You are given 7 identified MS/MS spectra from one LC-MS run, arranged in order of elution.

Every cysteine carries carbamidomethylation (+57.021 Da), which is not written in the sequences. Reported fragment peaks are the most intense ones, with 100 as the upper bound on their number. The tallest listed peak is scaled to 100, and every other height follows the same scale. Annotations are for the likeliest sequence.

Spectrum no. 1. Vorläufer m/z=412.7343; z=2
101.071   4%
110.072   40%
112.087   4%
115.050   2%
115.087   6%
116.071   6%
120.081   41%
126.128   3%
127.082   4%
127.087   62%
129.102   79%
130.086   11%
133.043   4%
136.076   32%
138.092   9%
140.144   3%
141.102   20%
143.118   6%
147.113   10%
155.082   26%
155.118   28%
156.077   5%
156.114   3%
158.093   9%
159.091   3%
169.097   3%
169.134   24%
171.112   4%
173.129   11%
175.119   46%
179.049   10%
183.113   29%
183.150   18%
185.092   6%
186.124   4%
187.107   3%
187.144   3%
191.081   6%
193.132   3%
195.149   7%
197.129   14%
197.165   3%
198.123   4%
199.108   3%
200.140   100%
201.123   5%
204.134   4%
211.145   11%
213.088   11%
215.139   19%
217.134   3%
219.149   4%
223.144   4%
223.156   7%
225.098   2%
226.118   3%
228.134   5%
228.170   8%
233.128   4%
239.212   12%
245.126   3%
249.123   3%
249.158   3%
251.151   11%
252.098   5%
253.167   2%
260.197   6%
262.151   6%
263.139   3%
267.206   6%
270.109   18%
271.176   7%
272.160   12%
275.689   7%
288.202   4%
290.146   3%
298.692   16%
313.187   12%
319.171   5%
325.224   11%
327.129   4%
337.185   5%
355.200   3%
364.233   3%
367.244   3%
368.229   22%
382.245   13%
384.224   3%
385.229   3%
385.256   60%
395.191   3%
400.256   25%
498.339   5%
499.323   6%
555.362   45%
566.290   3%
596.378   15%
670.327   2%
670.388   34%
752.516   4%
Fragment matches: y1 +R (175.12), y2 +I (288.20), y3 +P (385.26), y4 +I (498.34), y5 +G (555.36), y6 +D (670.39), y7++ +P (384.22), b2 +GP (155.08), b3 +D (270.11), b4 +G (327.13), y1-NH3 (158.09), y2-NH3 (271.18), y3-H2O (367.24), y3-NH3 (368.23), b3-H2O (252.10), a2 (127.09), immonium R-NH3 (112.09)
Matches:
* GPDGIPIR | 0.99
Intensity explained: 29%
Bond coverage: 7 of 7

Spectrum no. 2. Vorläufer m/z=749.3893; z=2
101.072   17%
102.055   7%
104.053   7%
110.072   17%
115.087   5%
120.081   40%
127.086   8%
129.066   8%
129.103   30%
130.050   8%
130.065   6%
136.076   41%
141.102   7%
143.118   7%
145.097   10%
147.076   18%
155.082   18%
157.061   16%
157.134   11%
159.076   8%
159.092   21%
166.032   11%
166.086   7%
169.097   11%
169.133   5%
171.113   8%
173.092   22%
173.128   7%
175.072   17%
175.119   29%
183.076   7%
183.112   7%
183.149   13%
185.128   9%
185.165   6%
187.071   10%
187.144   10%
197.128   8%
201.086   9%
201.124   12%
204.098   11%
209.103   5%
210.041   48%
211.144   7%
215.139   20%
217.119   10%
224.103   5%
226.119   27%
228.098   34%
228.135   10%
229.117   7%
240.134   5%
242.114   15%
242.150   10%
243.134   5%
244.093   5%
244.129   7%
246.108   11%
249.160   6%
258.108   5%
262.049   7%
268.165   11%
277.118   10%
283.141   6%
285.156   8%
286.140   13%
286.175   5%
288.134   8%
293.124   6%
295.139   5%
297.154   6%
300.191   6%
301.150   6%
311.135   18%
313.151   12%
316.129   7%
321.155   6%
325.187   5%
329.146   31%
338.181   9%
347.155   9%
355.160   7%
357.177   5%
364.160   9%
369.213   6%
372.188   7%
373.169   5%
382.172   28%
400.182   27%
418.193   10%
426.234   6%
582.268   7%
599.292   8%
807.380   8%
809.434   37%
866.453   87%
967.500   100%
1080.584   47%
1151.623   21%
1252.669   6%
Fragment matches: y1 +R (175.12), y2 +Y (338.18), y4 +NF (599.29), y6 +PI (809.43), y7 +G (866.45), y8 +T (967.50), y9 +L (1080.58), y10 +A (1151.62), y11 +T (1252.67), b2 +SS (175.07), b3 +A (246.11), b4 +T (347.16), b5 +A (418.19), y2-NH3 (321.16), y4-NH3 (582.27), b2-H2O (157.06), b3-H2O (228.10), b4-H2O (329.15), b5-H2O (400.18), a2 (147.08), int GP-CO (127.09), int AT-CO (145.10), int GP (155.08), int AL-CO (157.13), int SA (159.08), int AT (173.09), int PI-CO (183.15), int AL (185.13), int LT-CO (187.14), int LT-H2O (197.13), int PI (211.14), int LT (215.14), int ATA-H2O (226.12), int IN (228.14), int ATA (244.13), int GPI (268.17), int TAL (286.18), int PIN (325.19), int LTGP (369.21), immonium F (120.08), immonium Y (136.08)
Matches:
* SSATALTGPINFYR | 0.99
Intensity explained: 59%
Bond coverage: 10 of 13

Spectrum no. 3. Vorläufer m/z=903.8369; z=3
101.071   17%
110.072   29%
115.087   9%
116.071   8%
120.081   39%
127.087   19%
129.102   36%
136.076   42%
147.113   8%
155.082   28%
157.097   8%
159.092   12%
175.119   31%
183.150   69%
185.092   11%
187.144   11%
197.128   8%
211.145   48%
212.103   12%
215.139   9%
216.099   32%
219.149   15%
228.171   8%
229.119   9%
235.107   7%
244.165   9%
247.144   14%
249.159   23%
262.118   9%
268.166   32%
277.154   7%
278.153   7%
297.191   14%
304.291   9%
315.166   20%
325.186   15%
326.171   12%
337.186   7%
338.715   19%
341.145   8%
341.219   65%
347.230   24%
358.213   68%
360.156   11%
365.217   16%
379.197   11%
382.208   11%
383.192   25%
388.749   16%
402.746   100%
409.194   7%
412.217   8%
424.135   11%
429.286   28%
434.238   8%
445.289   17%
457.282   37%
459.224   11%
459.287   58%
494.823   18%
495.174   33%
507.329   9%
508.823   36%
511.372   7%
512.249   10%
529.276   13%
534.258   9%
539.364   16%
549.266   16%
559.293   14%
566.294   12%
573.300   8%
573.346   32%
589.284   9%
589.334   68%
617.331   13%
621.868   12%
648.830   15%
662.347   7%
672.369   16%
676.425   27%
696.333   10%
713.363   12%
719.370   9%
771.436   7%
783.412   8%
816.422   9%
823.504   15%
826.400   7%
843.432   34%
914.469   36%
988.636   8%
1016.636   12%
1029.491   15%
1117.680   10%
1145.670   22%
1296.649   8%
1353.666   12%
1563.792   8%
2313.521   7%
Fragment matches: y1 +R (175.12), y5 (617.33), y7 +PE (843.43), y8 +A (914.47), y9 +D (1029.49), y12 +PGL (1296.65), y12++ (648.83), y13 +G (1353.67), y15 +PL (1563.79), b5 (539.36), b6 +H (676.43), b6++ (338.72), b7++ +Q (402.75), b8++ +L (459.29), b9 +V (1016.64), b9++ (508.82), b10 +E (1145.67), b10++ (573.35), b11++ +P (621.87), y7-NH3 (826.40), b2-NH3++ (127.09), a5 (511.37), a9 (988.64), a10 (1117.68), int GPG (212.10), int PLG (268.17), int LGPG (325.19), int VEP (326.17), int PEN (341.15), int QLV (341.22), int PLGP (365.22), int PGLD (383.19), immonium Q (101.07), immonium H (110.07)
Matches:
* RIGLVHQLVEPLGPGLDAPENNTLR isolated at M+1 | 0.99
Intensity explained: 41%
Bond coverage: 14 of 24

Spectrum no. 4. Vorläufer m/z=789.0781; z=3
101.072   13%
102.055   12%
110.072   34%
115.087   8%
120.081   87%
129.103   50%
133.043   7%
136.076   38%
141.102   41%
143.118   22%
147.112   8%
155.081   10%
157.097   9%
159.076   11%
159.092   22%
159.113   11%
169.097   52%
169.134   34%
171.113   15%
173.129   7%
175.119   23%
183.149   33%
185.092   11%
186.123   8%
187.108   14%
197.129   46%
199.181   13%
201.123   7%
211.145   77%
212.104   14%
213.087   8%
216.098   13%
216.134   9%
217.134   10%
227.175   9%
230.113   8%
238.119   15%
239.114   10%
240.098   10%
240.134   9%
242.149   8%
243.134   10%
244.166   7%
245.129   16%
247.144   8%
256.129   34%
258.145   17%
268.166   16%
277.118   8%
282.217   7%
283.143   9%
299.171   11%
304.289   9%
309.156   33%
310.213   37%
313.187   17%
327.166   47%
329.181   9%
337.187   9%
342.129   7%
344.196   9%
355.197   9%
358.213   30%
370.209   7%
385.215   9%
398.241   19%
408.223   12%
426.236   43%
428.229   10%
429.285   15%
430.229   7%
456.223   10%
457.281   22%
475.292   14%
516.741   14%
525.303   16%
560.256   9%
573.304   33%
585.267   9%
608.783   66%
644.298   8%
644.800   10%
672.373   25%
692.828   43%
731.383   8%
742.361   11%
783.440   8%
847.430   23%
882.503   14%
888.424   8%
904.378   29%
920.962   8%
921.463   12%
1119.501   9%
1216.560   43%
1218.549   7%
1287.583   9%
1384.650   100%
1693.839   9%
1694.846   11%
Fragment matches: y1 +R (175.12), y6 (904.38), y7++ +K (516.74), y8 +S (1119.50), y8++ (560.26), y9 +P (1216.56), y9++ (608.78), y10 +A (1287.58), y10++ (644.30), y11 +P (1384.65), y11++ (692.83), y12++ +V (742.36), y14 +PL (1693.84), y14++ (847.43), y15++ +F (920.96), b2 +VP (197.13), b3 +A (268.17), b4 +S (355.20), b5 +A (426.24), b6 +V (525.30), b7 +F (672.37), b9 +PL (882.50), b4-H2O (337.19), b5-H2O (408.22), a2 (169.13), a5 (398.24), int PA-CO (141.10), int AV-CO (143.12), int PS-CO (157.10), int AS (159.08), int PA (169.10), int AV (171.11), int PL-CO (183.15), int PS (185.09), int KG (186.12), int PL (211.15), int ASA-H2O (212.10), int SK (216.13), int FP-CO (217.13), int ASA (230.11), int PAS-H2O (238.12), int SAV-H2O (240.13), int FP (245.13), int VF (247.14), int PAS (256.13), int SAV (258.15), int PLV (310.21), int PSK (313.19), int PASA (327.17), int ASAV (329.18), int VFP (344.20), int FPL (358.21), int PSKG (370.21), int VFPL (457.28), int PASAVF (573.30), immonium F (120.08), immonium C(cam) (133.04), immonium Y (136.08), immonium W (159.09), y10++ isotope (644.80), y15++ isotope (921.46), y14 isotope (1694.85)
Matches:
* VPASAVFPLVPAPSKGCYYWR | 0.99
Intensity explained: 76%
Bond coverage: 14 of 20
Protein match: WSC domain-containing protein (BOX15_Mlig001653g2, A0A267G7C1)

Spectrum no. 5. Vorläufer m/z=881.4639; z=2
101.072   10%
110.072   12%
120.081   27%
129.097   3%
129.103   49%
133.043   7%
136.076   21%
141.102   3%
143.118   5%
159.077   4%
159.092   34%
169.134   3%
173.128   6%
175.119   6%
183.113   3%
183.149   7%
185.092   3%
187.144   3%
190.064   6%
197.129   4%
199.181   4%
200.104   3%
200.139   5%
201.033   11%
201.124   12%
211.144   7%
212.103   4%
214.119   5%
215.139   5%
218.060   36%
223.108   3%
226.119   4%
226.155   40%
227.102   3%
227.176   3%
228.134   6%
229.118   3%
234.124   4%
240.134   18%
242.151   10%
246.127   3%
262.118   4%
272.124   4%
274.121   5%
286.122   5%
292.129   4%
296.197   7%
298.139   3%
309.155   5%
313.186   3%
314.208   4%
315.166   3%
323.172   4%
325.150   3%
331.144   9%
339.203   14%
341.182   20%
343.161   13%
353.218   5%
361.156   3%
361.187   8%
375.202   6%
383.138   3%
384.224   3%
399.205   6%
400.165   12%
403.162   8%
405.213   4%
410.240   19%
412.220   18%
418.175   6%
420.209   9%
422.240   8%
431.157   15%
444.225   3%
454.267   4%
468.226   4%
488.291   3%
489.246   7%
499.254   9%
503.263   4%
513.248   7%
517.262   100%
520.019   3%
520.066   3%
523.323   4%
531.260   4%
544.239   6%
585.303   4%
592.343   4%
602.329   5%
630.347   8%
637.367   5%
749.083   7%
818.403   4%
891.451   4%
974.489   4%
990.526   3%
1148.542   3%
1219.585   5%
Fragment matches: y4 (420.21), y5 +P (517.26), y6 +I (630.35), y8 +NF (891.45), y9 +V (990.53), b2 +GC (218.06), b3 +L (331.14), b4 +S (418.18), b5 +L (531.26), y2-H2O (159.08), y5-H2O (499.25), b4-H2O (400.17), b5-H2O (513.25), a2 (190.06), a5 (503.26), int LSL-H2O (296.20), int LSL (314.21), int KDA (315.17), int PKD (341.18), int CLS (361.16), int VNF (361.19), int NFI (375.20), int PKDA (412.22), int IPKD (454.27), int QVNF (489.25), immonium Q (101.07), immonium F (120.08), immonium C(cam) (133.04)
Matches:
* GCLSLLQVNFIPKDAS | 0.99
Intensity explained: 40%
Bond coverage: 9 of 15

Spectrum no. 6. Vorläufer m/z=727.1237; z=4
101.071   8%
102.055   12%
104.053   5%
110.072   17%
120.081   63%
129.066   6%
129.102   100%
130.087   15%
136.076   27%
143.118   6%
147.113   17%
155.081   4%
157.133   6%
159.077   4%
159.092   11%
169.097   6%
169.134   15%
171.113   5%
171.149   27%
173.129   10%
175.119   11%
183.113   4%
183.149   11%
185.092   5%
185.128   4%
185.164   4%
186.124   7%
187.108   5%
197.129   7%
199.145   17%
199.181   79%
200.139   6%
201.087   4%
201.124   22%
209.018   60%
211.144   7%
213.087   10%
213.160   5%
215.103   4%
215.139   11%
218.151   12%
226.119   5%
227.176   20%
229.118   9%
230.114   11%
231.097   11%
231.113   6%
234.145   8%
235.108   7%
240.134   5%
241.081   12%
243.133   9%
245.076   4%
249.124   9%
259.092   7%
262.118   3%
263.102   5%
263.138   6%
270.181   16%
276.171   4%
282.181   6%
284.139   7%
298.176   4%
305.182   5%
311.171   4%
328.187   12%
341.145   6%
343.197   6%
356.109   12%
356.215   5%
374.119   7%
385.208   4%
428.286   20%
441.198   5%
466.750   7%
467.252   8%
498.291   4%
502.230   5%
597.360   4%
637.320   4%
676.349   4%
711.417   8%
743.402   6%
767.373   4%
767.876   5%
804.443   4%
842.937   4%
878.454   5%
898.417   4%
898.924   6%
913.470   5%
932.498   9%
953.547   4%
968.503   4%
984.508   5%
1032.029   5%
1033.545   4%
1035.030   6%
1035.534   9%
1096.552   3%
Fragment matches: y1 +K (147.11), y2 +S (234.15), y3 +A (305.18), y6 +LEE (676.35), y7 +K (804.44), y8 +Q (932.50), y8++ (466.75), y9 +T (1033.55), y18++ (1032.03), y19++ +E (1096.55), b2 +LI (227.18), b3 +E (356.22), y1-H2O (129.10), y1-NH3 (130.09), b4-H2O (467.25), a2 (199.18), immonium Q (101.07), immonium E (102.06)
Matches:
* LIEEDLEQTETRLTEATQKLEEASK isolated at M+1 | 0.90
Intensity explained: 30%
Bond coverage: 11 of 24

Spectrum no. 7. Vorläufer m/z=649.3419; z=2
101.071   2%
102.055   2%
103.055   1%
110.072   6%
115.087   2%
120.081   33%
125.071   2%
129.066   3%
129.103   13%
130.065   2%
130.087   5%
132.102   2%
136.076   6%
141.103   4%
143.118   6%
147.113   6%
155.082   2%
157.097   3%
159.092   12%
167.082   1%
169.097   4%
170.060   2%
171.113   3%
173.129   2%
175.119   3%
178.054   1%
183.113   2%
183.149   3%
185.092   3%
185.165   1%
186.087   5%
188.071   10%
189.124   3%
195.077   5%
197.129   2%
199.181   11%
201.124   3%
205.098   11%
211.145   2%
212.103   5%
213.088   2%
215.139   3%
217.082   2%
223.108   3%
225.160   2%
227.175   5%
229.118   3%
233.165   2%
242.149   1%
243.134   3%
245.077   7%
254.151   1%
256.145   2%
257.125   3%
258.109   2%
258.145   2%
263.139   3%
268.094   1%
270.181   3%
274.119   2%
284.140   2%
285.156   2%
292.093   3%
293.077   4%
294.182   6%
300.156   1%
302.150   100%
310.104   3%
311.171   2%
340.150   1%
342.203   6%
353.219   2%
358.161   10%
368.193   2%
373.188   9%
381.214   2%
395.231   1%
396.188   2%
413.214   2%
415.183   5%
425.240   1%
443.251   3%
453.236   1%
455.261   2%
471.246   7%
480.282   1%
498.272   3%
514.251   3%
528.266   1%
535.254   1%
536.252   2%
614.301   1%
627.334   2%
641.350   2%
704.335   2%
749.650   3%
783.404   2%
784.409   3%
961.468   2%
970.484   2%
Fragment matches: y1 +W (205.10), y2 +P (302.15), y3 +A (373.19), b2 +IL (227.18), b3 +D (342.20), b4 +E (471.25), b6 +IG (641.35), y2-H2O (284.14), b4-H2O (453.24), a2 (199.18), a4 (443.25), int GQA (257.13), int IGV (270.18), int VGQ (285.16), int EIG (300.16), int LDE-H2O (340.15), int LDE (358.16), int DEIG (415.18), immonium Q (101.07), immonium E (102.06), immonium W (159.09)
Matches:
* ILDEIGVGQAPW | 0.99
Intensity explained: 43%
Bond coverage: 7 of 11

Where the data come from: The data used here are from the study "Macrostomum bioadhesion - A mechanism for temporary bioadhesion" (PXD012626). The sample was prepared from Macrostomum lignano. Recorded for this sample: strain: DV1. Protease for the digest: trypsin. MS2 spectra: HCD, acquired on Q Exactive.